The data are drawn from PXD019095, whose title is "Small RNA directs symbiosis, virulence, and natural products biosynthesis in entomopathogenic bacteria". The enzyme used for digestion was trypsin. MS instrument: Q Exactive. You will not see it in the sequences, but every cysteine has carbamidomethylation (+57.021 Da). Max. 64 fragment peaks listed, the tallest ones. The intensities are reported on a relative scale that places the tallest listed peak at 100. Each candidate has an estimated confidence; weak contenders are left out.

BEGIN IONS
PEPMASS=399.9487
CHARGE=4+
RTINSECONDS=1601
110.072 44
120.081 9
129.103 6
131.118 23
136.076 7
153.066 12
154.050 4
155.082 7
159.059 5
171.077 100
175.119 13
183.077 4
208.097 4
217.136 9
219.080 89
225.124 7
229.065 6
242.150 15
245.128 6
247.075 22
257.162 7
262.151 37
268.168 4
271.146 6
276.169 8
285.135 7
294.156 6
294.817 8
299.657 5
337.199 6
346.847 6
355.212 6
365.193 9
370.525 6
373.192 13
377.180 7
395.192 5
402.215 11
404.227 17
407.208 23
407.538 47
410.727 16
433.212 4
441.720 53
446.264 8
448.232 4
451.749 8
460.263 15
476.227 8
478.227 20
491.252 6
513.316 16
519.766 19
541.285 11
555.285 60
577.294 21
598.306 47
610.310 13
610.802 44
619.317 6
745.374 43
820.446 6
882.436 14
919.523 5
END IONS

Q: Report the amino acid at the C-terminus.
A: R, that is, arginine.

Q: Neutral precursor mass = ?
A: 1595.766 Da, from (m/z − 1.00728) × 4.

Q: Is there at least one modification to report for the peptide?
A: No, there is none to report.

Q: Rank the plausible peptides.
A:
  DMLQAGVHFGHQTR, probability 99%

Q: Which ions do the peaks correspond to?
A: 110.072 (imm H), 120.081 (imm F), 175.119 (y1), 217.136 (internal-ML-CO), 219.080 (a2), 229.065 (b2-H2O), 242.150 (internal-LQ), 245.128 (internal-ML), 247.075 (b2), 271.146 (y4 2+), 276.169 (y2), 285.135 (internal-HF), 294.156 (internal-GVH), 294.817 (y7 3+), 299.657 (y5 2+), 346.847 (y9 3+), 365.193 (internal-AGVH), 370.525 (y10 3+), 373.192 (y6 2+), 404.227 (y3), 433.212 (y7-NH3 2+), 441.720 (y7 2+), 491.252 (y8 2+), 519.766 (y9 2+), 541.285 (y4), 555.285 (y10 2+), 598.306 (y5), 610.310 (y11-H2O 2+), 610.802 (y11-NH3 2+), 619.317 (y11 2+), 745.374 (y6), 882.436 (y7)
Likely interfering peptide: KRPFYQVVVTDSR (4+), giving 262.151 (y2), 377.180 (y3), 478.227 (y4), 577.294 (y5), 820.446 (b6), 919.523 (b7)